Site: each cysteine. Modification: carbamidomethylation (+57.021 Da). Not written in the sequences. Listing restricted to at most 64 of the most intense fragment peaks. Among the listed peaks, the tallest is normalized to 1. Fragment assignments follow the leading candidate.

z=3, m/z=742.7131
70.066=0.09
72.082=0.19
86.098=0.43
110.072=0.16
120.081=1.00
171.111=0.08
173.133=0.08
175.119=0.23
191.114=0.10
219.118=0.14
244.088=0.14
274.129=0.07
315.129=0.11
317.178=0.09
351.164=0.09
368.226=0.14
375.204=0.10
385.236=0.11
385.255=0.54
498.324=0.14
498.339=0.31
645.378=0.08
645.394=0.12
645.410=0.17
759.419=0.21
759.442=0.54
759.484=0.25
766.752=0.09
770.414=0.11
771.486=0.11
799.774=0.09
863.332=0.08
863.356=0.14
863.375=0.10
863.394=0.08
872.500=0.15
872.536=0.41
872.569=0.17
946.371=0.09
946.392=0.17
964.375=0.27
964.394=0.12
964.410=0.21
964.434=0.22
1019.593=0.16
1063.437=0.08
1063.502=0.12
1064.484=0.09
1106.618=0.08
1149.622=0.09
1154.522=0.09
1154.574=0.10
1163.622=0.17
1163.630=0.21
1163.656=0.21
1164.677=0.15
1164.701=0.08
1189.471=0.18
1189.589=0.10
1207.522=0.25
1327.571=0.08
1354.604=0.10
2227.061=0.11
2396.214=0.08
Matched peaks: imm. P 70.066; imm. V 72.082; imm. L/I 86.098; imm. F 120.081; y_1 175.119; y_3-NH3 368.226; internal FIN 375.204; y_3 385.255; y_4 498.339; y_5 645.410; y_6 759.442; b_7 863.356; y_7 872.536; b_8-H2O 946.392; b_8 964.410; y_8 1019.593; y_9 1106.618; y_10 1163.656; b_11 1207.522; b_12 1354.604
Suggested sequence: NNSRFEDTVGSFINFLPLR
Confidence in the match: confident, 99%
Close rivals: none found
Theoretical neutral mass: 2225.1229 Da
Cleavages seen: 11 of 18
Protein match: C-domain type II peptide synthetase (Q8GMG2)
Location: 296-314
Taxon: Streptomyces globisporus

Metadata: Organism of origin: Streptomyces globisporus. Streptomyces isolates from the rhizosphere of wild medicinal plants are screened for novel bioactive compounds, with shotgun proteomics used to support discovery and characterization. Isolates were grown in ISP-4 broth for three days and their intracellular proteins were profiled. Digestion of the proteins employed trypsin. These spectra were measured on TripleTOF 5600.